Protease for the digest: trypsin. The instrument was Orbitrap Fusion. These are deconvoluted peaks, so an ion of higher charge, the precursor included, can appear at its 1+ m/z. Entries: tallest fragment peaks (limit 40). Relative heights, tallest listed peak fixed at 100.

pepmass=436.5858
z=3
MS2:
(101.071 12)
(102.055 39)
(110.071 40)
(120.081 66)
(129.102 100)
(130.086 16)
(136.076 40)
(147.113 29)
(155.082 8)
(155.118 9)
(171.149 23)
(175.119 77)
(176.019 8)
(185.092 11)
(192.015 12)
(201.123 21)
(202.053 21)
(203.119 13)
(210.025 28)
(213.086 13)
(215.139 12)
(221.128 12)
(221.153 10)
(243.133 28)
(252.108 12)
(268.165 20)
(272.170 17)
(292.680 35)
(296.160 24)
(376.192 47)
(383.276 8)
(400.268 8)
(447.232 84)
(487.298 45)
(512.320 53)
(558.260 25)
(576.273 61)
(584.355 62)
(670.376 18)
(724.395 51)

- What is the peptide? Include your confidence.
  * RLIEPDPSKPR, 0.99

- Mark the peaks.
  175.119 (y(1)), 272.170 (y(2)), 400.268 (y(3)), 487.298 (y(4)), 584.355 (y(5)), 292.680 (y(5)^2+), 383.276 (b(3)), 512.320 (b(4)), 724.395 (b(6)), 102.055 (immonium E)

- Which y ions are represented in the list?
  y1, y2, y3, y4 and y5.